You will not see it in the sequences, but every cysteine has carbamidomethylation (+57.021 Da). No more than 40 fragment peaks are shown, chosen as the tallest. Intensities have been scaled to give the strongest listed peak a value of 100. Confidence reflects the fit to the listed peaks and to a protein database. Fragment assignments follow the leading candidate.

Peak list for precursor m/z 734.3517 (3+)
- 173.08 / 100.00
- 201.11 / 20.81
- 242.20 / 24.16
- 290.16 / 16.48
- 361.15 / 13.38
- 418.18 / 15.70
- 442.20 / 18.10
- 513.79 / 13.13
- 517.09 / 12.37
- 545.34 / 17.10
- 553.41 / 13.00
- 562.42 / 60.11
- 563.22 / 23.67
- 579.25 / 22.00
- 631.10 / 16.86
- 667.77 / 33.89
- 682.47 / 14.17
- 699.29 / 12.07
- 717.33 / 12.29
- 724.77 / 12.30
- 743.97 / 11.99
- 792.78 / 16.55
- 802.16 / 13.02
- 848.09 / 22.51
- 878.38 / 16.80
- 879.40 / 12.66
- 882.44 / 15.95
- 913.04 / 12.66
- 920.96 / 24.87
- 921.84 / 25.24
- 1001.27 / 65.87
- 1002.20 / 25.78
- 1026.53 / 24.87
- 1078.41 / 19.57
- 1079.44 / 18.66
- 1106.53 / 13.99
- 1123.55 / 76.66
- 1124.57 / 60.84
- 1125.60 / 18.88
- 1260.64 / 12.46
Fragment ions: 173.08 = a(2), 201.11 = b(2), 242.20 = y(2), 290.16 = y(5)(2+), 361.15 = b(3), 442.20 = y(4), 513.79 = y(10)(2+), 553.41 = y(11)-18(2+), 562.42 = y(11)(2+), 579.25 = y(5), 631.10 = y(12)(2+), 667.77 = y(18)(3+), 717.33 = b(6), 792.78 = y(15)(2+), 920.96 = y(17)(2+), 1001.27 = y(18)(2+), 1026.53 = y(10), 1078.41 = b(9), 1106.53 = y(11)-17, 1123.55 = y(11), 1124.57 = y(11) 13C, 1260.64 = y(12)
Call: SLCEQVSHHPPAAAHHAESK(+8)
Estimated confidence: firm
Modifications: a heavy SILAC label on K20
Precursor mass error: +0.4 ppm
Share of listed intensity explained: 69%
Protein: Oxysterol-binding protein 1 (OSBP, P22059)
Position in protein: 515-534
Neutral mass: 2200.033 Da

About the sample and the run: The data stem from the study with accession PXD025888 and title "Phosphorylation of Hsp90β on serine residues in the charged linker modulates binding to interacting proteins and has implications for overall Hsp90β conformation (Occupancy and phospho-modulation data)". Organism(s): Homo sapiens. Mass spectrometer used: Orbitrap Fusion. The fragment scans are low resolution (about ±0.5 m/z).